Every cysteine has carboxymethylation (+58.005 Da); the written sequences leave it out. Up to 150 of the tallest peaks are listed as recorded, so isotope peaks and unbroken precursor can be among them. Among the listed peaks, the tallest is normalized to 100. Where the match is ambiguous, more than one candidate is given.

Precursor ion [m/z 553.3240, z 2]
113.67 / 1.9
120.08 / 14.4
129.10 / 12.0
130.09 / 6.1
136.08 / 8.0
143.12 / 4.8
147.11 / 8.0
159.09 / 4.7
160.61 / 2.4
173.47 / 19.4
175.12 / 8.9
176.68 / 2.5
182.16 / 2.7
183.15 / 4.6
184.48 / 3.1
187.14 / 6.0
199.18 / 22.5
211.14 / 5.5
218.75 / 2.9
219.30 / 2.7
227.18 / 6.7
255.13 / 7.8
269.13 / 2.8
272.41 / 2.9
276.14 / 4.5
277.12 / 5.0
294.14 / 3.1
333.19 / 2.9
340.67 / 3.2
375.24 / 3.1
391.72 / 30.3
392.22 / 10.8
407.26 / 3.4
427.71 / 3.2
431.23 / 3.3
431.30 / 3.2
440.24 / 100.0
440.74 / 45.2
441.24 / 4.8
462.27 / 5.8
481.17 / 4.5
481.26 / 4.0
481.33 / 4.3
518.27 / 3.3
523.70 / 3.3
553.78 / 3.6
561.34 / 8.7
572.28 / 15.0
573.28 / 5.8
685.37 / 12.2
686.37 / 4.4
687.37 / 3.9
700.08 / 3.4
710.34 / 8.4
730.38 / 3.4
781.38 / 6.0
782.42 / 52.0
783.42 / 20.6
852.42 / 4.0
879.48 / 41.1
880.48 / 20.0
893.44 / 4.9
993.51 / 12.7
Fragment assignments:
mz,ion
440.24,y7++
782.42,y6
440.74,y7++ M+1
879.48,y7
391.72,y6++
199.18,a2
783.42,y6 M+1
880.48,y7 M+1
572.28,y4
120.08,immonium F
685.37,y5
392.22,y6++ M+1
175.12,y1
136.08,immonium Y
227.18,b2
573.28,y4 M+1
211.14,internal IP
441.24,y7++ M+2
183.15,internal IP-CO
686.37,y5 M+1
431.23,y7-H2O++
Interpretation: IIPPLFSYR
ID confidence: 99%
Alternatives: none found
Modified residues: none
Calculated monoisotopic mass: 1104.6332 Da
Precursor error: +0.3 ppm
Matched intensity: 68%
Bond coverage: 5 of 8
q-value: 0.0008
Organism: Homo sapiens
Neutral mass: 1104.633 Da

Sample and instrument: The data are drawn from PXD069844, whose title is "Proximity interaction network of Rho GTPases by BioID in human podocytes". The sample was obtained from Homo sapiens. Recorded for this sample: material: immortalized podocytes, streptavidin pulldown; treatment: BioID bait Rac1; genotype: nucleotide-free mutant. Digestion of the proteins employed trypsin. Instrument of acquisition: Orbitrap Fusion.